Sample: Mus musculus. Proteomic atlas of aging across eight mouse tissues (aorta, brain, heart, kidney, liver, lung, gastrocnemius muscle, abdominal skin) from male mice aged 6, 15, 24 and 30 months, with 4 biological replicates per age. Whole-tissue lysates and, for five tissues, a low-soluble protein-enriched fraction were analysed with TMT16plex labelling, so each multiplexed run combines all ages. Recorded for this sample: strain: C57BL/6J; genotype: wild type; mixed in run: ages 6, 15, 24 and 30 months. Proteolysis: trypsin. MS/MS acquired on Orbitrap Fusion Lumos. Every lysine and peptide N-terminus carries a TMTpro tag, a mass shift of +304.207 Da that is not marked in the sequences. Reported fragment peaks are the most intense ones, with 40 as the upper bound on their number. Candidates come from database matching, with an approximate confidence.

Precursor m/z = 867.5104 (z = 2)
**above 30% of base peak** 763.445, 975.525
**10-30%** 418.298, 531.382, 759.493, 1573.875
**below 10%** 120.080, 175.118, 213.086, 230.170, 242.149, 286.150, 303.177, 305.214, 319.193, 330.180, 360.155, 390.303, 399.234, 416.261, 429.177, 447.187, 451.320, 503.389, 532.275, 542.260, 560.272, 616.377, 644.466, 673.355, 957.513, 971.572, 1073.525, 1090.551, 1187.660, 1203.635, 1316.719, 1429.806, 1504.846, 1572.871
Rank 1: LLLDPDFSLLQR
Certainty: very high, 99%
Molecular formula: C74[13C]7H133N17[15N]2O22 | Bond coverage: 9 of 11 | Protein match: WD repeat-containing protein 11 (Wdr11, Q8K1X1) | Protein's organism: Mus musculus | Order not fixed by the main ion series: P5-D6, S8-L9
Peaks accounted for:
- 120.080: immonium F
- 175.118: y1
- 213.086: int DP
- 242.149: int LQ
- 286.150: y2-NH3
- 303.177: y2
- 305.214: cleaved tag
- 360.155: int PDF
- 390.303: a1
- 399.234: y3-NH3
- 416.261: y3
- 418.298: b1
- 447.187: int PDFS
- 503.389: a2
- 531.382: b2
- 560.272: int PDFSL
- 616.377: y5
- 644.466: b3
- 673.355: int PDFSLL
- 759.493: b4
- 763.445: y6
- 957.513: y8-H2O
- 971.572: b6
- 975.525: y8
- 1073.525: y9-NH3
- 1090.551: y9
- 1187.660: b8-H2O
- 1203.635: y10
- 1316.719: y11